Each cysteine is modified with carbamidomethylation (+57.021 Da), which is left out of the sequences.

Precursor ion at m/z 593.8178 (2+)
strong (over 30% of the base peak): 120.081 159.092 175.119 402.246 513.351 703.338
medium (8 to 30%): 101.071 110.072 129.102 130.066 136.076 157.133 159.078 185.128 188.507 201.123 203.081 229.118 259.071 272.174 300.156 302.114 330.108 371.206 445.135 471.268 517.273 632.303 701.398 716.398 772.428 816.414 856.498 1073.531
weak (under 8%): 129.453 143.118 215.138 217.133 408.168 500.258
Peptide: LAWLADN(deam)GAVR (very high)
Chemical formula: C53H83N15O16
Monoisotopic mass: 1185.6142 Da
Share of listed intensity explained: 46%
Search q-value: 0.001
Measured neutral mass: 1185.621 Da
Fragment assignments: y1 175.119 | y4 402.246 | y5 517.273 | y6 632.303 | y7 703.338 | y8 816.414 | y10 1073.531 | b2 185.128 | b3 371.206 | a2 157.133 | internal LAD 300.156 | Imm-W 159.092

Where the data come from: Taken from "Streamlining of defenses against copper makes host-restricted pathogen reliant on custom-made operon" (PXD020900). The sample was taken from Bordetella bronchiseptica. Conditions of this sample: material: cells; medium: Stainer-Scholte medium. Peptides were produced with trypsin as the protease. Data acquired on Q Exactive.